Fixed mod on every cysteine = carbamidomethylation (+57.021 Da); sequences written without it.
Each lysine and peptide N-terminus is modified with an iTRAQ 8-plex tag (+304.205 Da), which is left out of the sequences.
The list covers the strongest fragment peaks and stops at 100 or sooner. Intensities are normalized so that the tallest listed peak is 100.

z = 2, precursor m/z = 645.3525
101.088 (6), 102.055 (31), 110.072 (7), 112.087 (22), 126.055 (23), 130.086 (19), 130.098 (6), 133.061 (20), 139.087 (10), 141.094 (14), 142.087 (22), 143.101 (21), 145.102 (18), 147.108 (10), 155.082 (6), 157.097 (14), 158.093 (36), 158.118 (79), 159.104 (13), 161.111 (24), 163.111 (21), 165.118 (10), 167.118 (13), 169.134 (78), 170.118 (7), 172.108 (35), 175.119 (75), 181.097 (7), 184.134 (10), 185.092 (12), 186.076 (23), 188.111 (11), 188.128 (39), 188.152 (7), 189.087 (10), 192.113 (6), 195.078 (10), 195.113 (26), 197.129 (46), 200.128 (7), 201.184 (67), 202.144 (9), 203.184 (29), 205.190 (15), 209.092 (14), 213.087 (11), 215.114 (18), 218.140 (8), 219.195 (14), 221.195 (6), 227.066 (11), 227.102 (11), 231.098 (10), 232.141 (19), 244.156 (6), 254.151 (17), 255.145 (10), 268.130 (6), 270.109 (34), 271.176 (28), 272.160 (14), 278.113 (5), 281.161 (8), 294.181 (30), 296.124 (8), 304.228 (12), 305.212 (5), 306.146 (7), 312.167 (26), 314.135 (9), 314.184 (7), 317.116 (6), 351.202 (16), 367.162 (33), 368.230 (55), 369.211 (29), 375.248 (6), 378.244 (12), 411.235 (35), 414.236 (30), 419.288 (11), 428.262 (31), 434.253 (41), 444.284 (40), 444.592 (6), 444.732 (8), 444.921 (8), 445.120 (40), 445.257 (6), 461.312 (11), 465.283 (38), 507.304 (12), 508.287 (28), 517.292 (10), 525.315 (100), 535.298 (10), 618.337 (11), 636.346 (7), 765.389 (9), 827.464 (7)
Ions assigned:
- E immonium, 102.055
- R-NH3 immonium, 112.087
- y1-NH3, 158.093
- y1, 175.119
- y2-NH3, 215.114
- y2, 232.141
- int(PVG), 254.151
- int(PPV), 294.181
- tag ion, 305.212
- y3-NH3, 314.184
- int(PPVG), 351.202
- y4-NH3, 411.235
- y4, 428.262
- b1, 434.253
- a2, 507.304
- y5-NH3, 508.287
- b2-H2O, 517.292
- y5, 525.315
- b2, 535.298
- b3-H2O, 618.337
- b3, 636.346
- b4, 765.389
Shortlist: {"ETTEPPVGR": "99%"}
Modified residues: only the fixed ones
Chemical formula: C48[13C]7H92N15[15N]O19
Calculated mass: 1288.6930 Da
Error: -2.0 ppm
Share of listed intensity explained: 29%
Cleavages seen: 7 of 8
Precursor neutral mass: 1288.690 Da

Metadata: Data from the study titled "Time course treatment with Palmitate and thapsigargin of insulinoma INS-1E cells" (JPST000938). The sample analysed here came from Rattus rattus. Sample conditions: material: INS-1E insulinoma cells; strain: INS-1E. The digestion used trypsin. MS2 spectra: HCD, acquired on LTQ Orbitrap Velos.